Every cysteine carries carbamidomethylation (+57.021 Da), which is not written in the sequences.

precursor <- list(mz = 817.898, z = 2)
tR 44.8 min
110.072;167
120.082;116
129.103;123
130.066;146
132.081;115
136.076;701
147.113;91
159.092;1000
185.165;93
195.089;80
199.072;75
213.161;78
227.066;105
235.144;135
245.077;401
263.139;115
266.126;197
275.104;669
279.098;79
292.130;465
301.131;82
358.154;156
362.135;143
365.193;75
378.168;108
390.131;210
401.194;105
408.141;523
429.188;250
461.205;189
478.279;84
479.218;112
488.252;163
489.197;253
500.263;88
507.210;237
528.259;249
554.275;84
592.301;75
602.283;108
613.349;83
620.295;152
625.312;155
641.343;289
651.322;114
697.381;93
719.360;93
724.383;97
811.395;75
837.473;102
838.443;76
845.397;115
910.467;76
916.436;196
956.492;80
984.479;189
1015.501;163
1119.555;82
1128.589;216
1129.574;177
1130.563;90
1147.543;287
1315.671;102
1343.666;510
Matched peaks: 292.130 is y2 +WS; 488.252 is y4 +PV; 651.322 is y5 +Y; 845.397 is y7 +GH; 916.436 is y8 +A; 1015.501 is y9 +V; 1128.589 is y10 +L; 245.077 is b2 +ED; 408.141 is b3 +Y; 507.210 is b4 +V; 620.295 is b5 +L; 719.360 is b6 +V; 984.479 is b9 +AGH; 1147.543 is b10 +Y; 1343.666 is b12 +PV; 227.066 is b2-H2O; 390.131 is b3-H2O; 489.197 is b4-H2O; 602.283 is b5-H2O; 479.218 is a4; 592.301 is a5; 956.492 is a9; 1119.555 is a10; 1315.671 is a12; 185.165 is internal-VL-CO; 195.089 is internal-GH; 213.161 is internal-VL; 235.144 is internal-YV-CO; 263.139 is internal-YV; 266.126 is internal-AGH; 279.098 is internal-DY; 301.131 is internal-HY; 358.154 is internal-GHY; 365.193 is internal-VAGH; 378.168 is internal-DYV; 429.188 is internal-AGHY; 110.072 is imm H; 136.076 is imm Y; 159.092 is imm W
Top candidate: EDYVLVAGHYPVWS [99%]

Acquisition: Sample source (organism): Homo sapiens. Fragmentation type: HCD.